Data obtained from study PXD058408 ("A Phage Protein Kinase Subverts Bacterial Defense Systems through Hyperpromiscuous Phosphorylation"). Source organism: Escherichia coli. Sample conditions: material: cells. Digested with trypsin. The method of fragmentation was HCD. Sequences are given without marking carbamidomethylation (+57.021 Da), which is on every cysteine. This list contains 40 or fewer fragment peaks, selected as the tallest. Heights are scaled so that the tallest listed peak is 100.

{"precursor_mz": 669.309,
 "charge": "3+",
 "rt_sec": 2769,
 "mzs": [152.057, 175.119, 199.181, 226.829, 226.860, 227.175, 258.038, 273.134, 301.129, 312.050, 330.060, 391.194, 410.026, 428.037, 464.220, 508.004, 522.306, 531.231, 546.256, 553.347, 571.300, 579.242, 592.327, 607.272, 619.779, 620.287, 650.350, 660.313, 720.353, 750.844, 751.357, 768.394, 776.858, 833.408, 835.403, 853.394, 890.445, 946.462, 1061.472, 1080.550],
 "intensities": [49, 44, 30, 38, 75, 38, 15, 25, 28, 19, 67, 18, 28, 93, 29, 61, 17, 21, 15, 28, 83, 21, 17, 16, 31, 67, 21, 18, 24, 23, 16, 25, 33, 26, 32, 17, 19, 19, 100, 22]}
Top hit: HYMFHTKPEDLTDSER
Confidence in the match: high
Elemental formula: C87H128N24O29S
Calculated mass: 2004.9000 Da
Intensity explained: 27%
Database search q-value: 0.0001
From protein: S-adenosylmethionine decarboxylase proenzyme (speD, P0A7F7)
Organism: Escherichia coli
Observed mass: 2004.905 Da
Stretches of unproven order: H1-Y2, M3-F4, H5-K7, P8-D10, S14-E15
Annotation: {"175.12": "y1", "273.13": "a2", "301.13": "b2", "391.19": "y3", "464.22": "b7-H2O^2+", "531.23": "y9^2+", "579.24": "b4", "607.27": "y5", "720.35": "y6", "750.84": "b12^2+", "853.39": "y14^2+", "1061.47": "y9"}